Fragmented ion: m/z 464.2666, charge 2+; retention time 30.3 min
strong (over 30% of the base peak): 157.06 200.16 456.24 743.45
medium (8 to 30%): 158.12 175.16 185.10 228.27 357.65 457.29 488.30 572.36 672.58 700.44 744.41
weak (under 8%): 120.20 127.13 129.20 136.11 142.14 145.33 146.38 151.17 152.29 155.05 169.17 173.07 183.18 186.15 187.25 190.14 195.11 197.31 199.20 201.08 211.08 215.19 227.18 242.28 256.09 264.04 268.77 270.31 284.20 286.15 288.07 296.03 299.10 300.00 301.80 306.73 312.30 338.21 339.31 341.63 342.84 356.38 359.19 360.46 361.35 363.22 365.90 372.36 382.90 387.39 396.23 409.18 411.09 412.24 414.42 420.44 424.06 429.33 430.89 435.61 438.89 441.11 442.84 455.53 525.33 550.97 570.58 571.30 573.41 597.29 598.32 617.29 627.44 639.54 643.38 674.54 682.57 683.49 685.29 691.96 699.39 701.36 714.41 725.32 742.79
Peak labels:
| m/z | ion |
|---|---|
| 175.16 | y1 |
| 288.07 | y2 |
| 359.19 | y3 |
| 456.24 | y4 |
| 571.30 | y5 |
| 672.58 | y6 |
| 743.45 | y7 |
| 185.10 | b2 |
| 256.09 | b3 |
| 157.06 | a2 |
| 228.27 | a3 |
| 457.29 | y4 isotope |
| 744.41 | y7 isotope |
Potential peptides:
1) AIATDPAIR	0.99
Formula: C40H70N12O13
Calculated monoisotopic mass: 926.5185 Da
Precursor mass error: +0.1 ppm
Matched intensity: 51%
Bond coverage: 7 of 8
Order taken from the database: A1-I2

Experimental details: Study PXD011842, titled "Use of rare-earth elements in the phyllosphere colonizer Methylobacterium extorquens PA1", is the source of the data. The sample comes from Methylorubrum extorquens PA1. Conditions of this sample: strain: PA1; material: bacterial cells. The digest was prepared with trypsin. The fragmentation method was HCD, and the measurements were made on Orbitrap Fusion. Low-resolution MS/MS; allow 0.5 m/z on fragment masses.